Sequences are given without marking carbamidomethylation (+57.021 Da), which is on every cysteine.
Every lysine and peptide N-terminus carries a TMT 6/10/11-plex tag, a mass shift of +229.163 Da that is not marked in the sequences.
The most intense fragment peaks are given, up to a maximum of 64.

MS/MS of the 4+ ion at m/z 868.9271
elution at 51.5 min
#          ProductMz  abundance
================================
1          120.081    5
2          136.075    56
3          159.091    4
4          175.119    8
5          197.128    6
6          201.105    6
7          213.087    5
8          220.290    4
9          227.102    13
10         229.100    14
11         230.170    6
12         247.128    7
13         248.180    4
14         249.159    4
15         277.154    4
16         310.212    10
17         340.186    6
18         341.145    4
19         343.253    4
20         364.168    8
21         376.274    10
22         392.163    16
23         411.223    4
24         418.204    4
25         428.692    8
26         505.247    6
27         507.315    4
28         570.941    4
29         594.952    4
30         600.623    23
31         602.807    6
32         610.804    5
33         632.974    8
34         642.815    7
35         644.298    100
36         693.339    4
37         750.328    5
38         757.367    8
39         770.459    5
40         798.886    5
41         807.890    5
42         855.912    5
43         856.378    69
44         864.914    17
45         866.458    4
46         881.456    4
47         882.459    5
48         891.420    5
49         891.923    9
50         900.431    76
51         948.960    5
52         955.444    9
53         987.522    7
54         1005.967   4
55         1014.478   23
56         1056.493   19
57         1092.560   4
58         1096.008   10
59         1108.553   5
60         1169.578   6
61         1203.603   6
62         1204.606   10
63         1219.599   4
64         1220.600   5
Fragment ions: y5 = 644.298, b14^2+ = 900.431, y7 = 856.378, imm Y = 136.075, b16^2+ = 1014.478, y9 = 1056.493, b13^2+ = 864.914, int. PMY = 392.163, int. PM = 229.100, int. PE = 227.102, b17^2+ = 1096.008, b14-NH3^2+ = 891.923, y8 = 955.444, b11^2+ = 757.367, y1 = 175.119, y7^2+ = 428.692, b9^2+ = 642.815, int. PM-CO = 201.105, intact tag = 230.170, y10 = 1169.578, int. VP = 197.128, int. PMYL = 505.247, b12^2+ = 807.890, int. PD = 213.087, b15^2+ = 948.960, b13-H2O^2+ = 855.912, b12-H2O^2+ = 798.886, b14-H2O^2+ = 891.420, int. PEN = 341.145, int. YL = 277.154, int. YL-CO = 249.159, y3 = 418.204, b16-NH3^2+ = 1005.967, b10^2+ = 693.339, imm W = 159.091, b1 = 343.253
Hits:
1. LAAMESHWETQTNAPMYLITVPDPENER [near certain]
Monoisotopic mass: 3471.6642 Da
Error: +4.3 ppm
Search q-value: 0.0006
Measured neutral mass: 3471.679 Da

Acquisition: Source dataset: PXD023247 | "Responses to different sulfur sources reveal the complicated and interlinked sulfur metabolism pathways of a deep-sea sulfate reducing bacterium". The sample was sourced from Oceanidesulfovibrio marinus. Experimental condition: run type: fraction series; strain: CS1; material: cells. enzyme=trypsin. Spectra were acquired by HCD fragmentation; the instrument was Q Exactive Plus.